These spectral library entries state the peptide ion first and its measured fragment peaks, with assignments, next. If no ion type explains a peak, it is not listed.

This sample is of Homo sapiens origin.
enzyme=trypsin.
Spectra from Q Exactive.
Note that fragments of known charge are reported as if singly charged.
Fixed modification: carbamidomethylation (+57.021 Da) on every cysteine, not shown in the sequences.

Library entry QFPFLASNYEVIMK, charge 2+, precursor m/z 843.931
	120.080 -> 0.03 [imm F]
	129.103 -> 0.07 [y1-H2O]
	147.113 -> 0.08 [y1]
	217.133 -> 0.18 [FP-CO internal]
	245.127 -> 0.24 [FP internal]
	248.139 -> 0.38 [a2]
	258.123 -> 0.10 [b2-H2O]
	276.135 -> 0.32 [b2]
	278.154 -> 0.06 [y2]
	356.159 -> 0.15 [b3-NH3]
	358.211 -> 0.06 [PFL internal]
	391.238 -> 0.06 [y3]
	503.229 -> 0.19 [b4-NH3]
	983.479 -> 0.32 [y8]
	1054.519 -> 0.63 [y9]
	1167.601 -> 0.19 [y10]
	1411.732 -> 1.00 [y12]
Probability correct: 0.99

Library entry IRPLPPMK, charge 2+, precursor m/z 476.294
	129.102 -> 0.49 [y1-H2O]
	130.087 -> 0.51 [y1-NH3]
	147.113 -> 0.58 [y1]
	253.166 -> 0.13 [b2-NH3]
	270.191 -> 0.11 [b2]
	472.261 -> 0.11 [y4]
	480.327 -> 0.95 [b4]
	577.380 -> 1.00 [b5]
	682.395 -> 0.11 [y6]
	805.468 -> 0.51 [b7]
Probability correct: 0.95

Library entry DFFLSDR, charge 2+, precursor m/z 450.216
	120.081 -> 0.76 [imm F]
	175.119 -> 0.19 [y1]
	235.107 -> 1.00 [a2]
	263.102 -> 0.24 [b2]
	377.176 -> 0.34 [y3]
	490.262 -> 0.46 [y4]
	637.330 -> 0.93 [y5]
Probability correct: 0.95